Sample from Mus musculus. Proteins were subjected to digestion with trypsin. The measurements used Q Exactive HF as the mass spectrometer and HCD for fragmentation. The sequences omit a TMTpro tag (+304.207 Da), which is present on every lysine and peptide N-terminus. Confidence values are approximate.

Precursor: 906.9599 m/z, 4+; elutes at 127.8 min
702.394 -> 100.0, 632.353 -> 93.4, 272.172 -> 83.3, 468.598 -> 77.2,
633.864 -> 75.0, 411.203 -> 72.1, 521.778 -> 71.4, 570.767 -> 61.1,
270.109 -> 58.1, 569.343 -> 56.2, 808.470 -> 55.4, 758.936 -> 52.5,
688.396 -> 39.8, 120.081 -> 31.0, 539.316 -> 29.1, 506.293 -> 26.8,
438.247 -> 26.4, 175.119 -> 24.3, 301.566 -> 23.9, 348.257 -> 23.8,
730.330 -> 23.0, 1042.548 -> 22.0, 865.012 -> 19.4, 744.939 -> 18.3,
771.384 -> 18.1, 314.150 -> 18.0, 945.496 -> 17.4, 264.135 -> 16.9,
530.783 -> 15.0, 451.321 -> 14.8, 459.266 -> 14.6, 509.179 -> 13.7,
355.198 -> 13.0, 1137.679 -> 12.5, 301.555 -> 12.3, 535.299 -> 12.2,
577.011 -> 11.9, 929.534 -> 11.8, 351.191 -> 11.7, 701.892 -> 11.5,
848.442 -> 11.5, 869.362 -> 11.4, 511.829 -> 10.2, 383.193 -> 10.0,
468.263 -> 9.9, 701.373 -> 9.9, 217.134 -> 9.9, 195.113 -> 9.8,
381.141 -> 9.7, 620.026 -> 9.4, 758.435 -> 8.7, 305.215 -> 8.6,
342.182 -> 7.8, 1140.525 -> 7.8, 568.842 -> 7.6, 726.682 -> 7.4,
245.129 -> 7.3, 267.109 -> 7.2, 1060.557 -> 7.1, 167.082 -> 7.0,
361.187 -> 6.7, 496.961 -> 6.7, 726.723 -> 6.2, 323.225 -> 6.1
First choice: GIKDDEHIVLEPGDLFPPFS(+79.97)PPPS(+79.97)PR
Probability: 0.99
Elemental formula: C148[13C]14H250N34[15N]4O51P2; Precursor mass error: +3.9 ppm; Bonds covered: 11 of 25; Protein: Transmembrane protein 94 (Tmem94, Q7TSH8); Residues: 202-227; Taxon: Mus musculus
Annotation: b7++ at 702.394; y6-H3PO4 at 632.353; y2 at 272.172; b7+++ at 468.598; b6++ at 633.864; y10-H3PO4++ at 570.767; int. PGD at 270.109; b5++ at 569.343; b9++ at 808.470; b8++ at 758.936; immonium F at 120.081; b9+++ at 539.316; b8+++ at 506.293; y4-H3PO4 at 438.247; y1 at 175.119; y6 at 730.330; b10++ at 865.012; int. PPFS(+79.97) at 509.179; b5 at 1137.679; y5-H3PO4 at 535.299; b10+++ at 577.011; b11++ at 929.534; b4++ at 511.829; int. PGDL at 383.193; int. FP-CO at 217.134; int. PP at 195.113; b11+++ at 620.026; intact tag at 305.215; int. FPP at 342.182; y10-H3PO4 at 1140.525; int. FP at 245.129; int. EH at 267.109